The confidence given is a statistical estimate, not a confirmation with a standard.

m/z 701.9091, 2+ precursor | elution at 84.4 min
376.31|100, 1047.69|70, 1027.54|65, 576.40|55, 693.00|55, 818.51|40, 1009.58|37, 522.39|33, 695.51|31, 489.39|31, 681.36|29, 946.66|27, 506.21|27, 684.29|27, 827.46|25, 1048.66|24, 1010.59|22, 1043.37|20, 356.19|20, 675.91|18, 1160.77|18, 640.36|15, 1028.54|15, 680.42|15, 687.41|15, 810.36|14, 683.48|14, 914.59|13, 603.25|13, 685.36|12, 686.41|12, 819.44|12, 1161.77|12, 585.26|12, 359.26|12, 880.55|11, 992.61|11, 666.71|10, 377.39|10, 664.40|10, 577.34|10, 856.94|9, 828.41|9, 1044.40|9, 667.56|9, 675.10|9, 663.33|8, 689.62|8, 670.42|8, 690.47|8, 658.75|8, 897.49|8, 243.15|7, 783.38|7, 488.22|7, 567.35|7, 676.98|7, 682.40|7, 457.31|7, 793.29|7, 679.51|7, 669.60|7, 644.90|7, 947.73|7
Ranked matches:
1. NQITQLESLK[+229.1629] (firm)
Modified residues: a TMT 6/10/11-plex tag on K10
Molecular formula: C58[13C]4H108N15[15N]O20
Calculated mass: 1401.8030 Da
Mass error: +0.4 ppm
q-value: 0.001
From protein: Centrosomal protein of 55 kDa (CEP55, Q53EZ4)
Protein positions: 389-398
Organism: Homo sapiens
Measured neutral mass: 1401.804 Da
Order taken from the database: L6-E7
Identified fragments:
y1 376.31
y7 1047.69
b9 1027.54
y3 576.40
p-H2O^2+ 693.00
y5 818.51
b9-H2O 1009.58
y2 489.39
b6-NH3 681.36
y6 946.66
b7 827.46
y7 isotope 1048.66
b3 356.19
y8 1160.77
b9 isotope 1028.54
b6-H2O 680.42
y4-H2O 687.41
b7-NH3 810.36
b8 914.59
y5 isotope 819.44
y8 isotope 1161.77
b5 585.26
y1-NH3 359.26
y1 isotope 377.39
y3 isotope 577.34
b7 isotope 828.41
a6 670.42
b8-NH3 897.49
b2 243.15
b5-H2O 567.35
b6-NH3 isotope 682.40
b4 457.31
y9^2+ 644.90
y6 isotope 947.73

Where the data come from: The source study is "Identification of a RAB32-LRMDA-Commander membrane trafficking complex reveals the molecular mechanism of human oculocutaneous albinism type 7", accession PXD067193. The biological source of the sample is Homo sapiens. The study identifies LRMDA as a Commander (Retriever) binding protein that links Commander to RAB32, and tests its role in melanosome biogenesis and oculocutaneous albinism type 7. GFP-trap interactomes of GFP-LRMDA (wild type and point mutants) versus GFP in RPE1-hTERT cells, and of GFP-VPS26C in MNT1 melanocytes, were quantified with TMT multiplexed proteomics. Sample details: material: GFP-trap pulldown from cultured cells; treatment: GFP-trap pull-down; method: TMT 10plex, high-pH fractionated, SPS-MS3, Proteome Discoverer result file. The digest was prepared with trypsin. Note that fragmentation was by CID. Low-resolution MS/MS; allow 0.5 m/z on fragment masses.